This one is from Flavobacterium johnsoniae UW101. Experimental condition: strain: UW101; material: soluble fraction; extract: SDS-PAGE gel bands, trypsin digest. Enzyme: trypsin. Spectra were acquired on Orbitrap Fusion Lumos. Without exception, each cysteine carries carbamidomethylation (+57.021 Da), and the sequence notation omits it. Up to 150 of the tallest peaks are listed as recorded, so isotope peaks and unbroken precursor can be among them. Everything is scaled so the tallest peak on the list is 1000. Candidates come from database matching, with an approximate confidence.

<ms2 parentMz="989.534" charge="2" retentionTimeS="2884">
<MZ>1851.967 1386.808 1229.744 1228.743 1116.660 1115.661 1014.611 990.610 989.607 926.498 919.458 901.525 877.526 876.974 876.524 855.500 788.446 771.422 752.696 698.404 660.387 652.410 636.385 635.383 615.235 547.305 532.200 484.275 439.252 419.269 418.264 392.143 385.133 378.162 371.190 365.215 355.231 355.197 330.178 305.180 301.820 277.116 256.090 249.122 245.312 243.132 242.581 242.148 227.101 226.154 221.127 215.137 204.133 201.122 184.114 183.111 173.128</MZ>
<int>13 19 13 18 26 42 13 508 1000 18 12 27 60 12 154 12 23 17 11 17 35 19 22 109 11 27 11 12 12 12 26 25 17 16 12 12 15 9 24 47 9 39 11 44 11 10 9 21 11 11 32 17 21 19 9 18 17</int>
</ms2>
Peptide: VTFEDGTITLIQLELTGK, secure
Modified residues: none
Molecular formula: C89H148N20O30
Theoretical neutral mass: 1977.0670 Da
Intensity explained: 19%
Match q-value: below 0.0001
Protein match: OsmC family protein (Fjoh_4026, A5FCP2)
Peak identities: 173.128 is a(2)+ | 183.111 is b(2)-H2O+ | 201.122 is b(2)+ | 204.133 is y(2)+ | 305.180 is y(3)+ | 330.178 is b(3)-H2O+ | 355.231 is int. LIQ | 371.190 is int. QLE | 378.162 is int. TFE | 392.143 is int. FED | 418.264 is y(4)+ | 419.269 is y(4)+ M+1 | 484.275 is int. IQLE | 547.305 is y(5)+ | 660.387 is y(6)+ | 771.422 is y(7)-NH3+ | 788.446 is y(7)+ | 901.525 is y(8)+ | 1014.611 is y(9)+ | 1115.661 is y(10)+ | 1116.660 is y(10)+ M+1 | 1228.743 is y(11)+ | 1229.744 is y(11)+ M+1 | 1386.808 is y(13)+